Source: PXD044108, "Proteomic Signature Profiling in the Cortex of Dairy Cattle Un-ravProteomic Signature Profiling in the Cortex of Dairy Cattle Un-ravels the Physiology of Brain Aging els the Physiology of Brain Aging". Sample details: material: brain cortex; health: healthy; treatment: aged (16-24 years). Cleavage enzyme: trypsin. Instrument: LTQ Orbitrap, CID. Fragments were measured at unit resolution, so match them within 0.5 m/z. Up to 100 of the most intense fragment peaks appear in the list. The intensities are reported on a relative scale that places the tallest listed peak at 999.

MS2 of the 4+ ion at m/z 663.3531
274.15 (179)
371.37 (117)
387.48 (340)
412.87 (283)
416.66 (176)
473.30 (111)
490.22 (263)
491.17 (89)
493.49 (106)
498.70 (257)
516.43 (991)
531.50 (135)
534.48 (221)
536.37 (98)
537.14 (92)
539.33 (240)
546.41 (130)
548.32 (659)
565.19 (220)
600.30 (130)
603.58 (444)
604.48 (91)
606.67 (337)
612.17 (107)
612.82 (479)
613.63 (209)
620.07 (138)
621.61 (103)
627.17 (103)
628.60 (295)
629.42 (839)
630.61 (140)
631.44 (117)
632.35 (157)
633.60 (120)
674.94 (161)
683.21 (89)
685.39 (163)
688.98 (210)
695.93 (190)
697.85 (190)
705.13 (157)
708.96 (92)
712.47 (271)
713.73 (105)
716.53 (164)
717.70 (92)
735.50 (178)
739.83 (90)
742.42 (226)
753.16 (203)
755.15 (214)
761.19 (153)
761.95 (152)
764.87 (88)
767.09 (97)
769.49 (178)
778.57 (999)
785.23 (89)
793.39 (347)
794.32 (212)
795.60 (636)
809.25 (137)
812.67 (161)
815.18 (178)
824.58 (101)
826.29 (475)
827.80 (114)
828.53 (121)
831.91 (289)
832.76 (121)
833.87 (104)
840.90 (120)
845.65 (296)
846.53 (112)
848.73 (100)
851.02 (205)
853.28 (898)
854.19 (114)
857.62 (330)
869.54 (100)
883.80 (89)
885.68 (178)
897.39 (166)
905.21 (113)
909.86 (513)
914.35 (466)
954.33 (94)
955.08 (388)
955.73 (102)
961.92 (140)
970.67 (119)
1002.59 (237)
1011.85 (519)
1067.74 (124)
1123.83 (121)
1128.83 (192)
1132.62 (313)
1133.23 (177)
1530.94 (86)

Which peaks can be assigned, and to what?
y2 +VR 274.15
y3 +I 387.48
y4 +E 516.43
y5 +L 629.42
y6 +L 742.42
y7 +D 857.62
y8 +I 970.67
y10 +TG 1128.83
y14++ 778.57
y16++ +DV 885.68
y17++ +G 914.35
b5 536.37
b8 +GC(cam)A 824.58
b8++ 412.87
b11++ +GDV 548.32
b12++ +E 612.82
b14++ +AV 697.85
b16++ +QT 812.67
b17++ +G 840.90
b19++ +ID 955.08
b20++ +L 1011.85
b22++ +LE 1132.62
b7-H2O 735.50
b22-H2O++ 1123.83
y5 M+1 630.61

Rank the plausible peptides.
AHITLGC(cam)AGDVEAVQTGIDLLEIVR
Confidence: 99%